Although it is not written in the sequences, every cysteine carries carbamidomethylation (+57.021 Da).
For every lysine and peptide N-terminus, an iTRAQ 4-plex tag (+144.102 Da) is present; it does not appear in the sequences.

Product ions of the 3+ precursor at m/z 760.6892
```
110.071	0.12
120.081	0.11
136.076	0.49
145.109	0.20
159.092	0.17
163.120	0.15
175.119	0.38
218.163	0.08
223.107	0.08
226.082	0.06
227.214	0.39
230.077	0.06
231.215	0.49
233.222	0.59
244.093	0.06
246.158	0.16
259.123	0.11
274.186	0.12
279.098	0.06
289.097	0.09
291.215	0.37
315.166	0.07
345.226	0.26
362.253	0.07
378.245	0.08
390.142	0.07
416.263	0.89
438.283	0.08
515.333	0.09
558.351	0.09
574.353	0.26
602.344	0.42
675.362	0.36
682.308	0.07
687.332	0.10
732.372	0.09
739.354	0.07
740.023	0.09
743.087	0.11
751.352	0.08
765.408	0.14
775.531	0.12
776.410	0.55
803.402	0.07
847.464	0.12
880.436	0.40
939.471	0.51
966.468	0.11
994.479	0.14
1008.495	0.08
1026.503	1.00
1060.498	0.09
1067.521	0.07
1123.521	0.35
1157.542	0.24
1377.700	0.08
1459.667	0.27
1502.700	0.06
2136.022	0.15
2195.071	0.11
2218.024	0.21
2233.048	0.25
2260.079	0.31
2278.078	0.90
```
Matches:
#1 TVAWYDNEMSYTCQLVR | 0.99
PTMs: only the fixed ones
Formula: C97[13C]3H150N25[15N]O31S2
Calculated mass: 2279.0473 Da
Precursor mass error: -0.7 ppm
Explained intensity: 53%
Bond coverage: 15 of 16
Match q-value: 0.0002
Residues whose order the peaks leave open: Q14-L15
Identified fragments: 136.076 -> Y immonium; 145.109 -> intact tag; 159.092 -> W immonium; 175.119 -> y1; 218.163 -> a1; 226.082 -> NE-H2O internal; 230.077 -> DN internal; 244.093 -> NE internal; 246.158 -> b1; 274.186 -> y2; 279.098 -> YD internal; 289.097 -> CQ internal; 345.226 -> b2; 390.142 -> TCQ internal; 416.263 -> b3; 515.333 -> y4; 602.344 -> b4; 675.362 -> y5; 765.408 -> b5; 776.410 -> y6; 880.436 -> b6; 939.471 -> y7; 994.479 -> b7; 1008.495 -> y8-H2O; 1026.503 -> y8; 1123.521 -> b8; 1157.542 -> y9

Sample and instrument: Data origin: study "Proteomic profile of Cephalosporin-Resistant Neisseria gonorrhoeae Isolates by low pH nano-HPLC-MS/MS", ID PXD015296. Organism: Neisseria gonorrhoeae. The sample: material: cells; medium: GC agar; time: 20 h growth; extract: whole-cell lysate, tryptic peptides; itraq channels: reference strain ATCC 49226 (114) and three cephalosporin-resistant clinical isolates (115, 116, 117). Proteins were subjected to digestion with trypsin. Spectrometer: Q Exactive.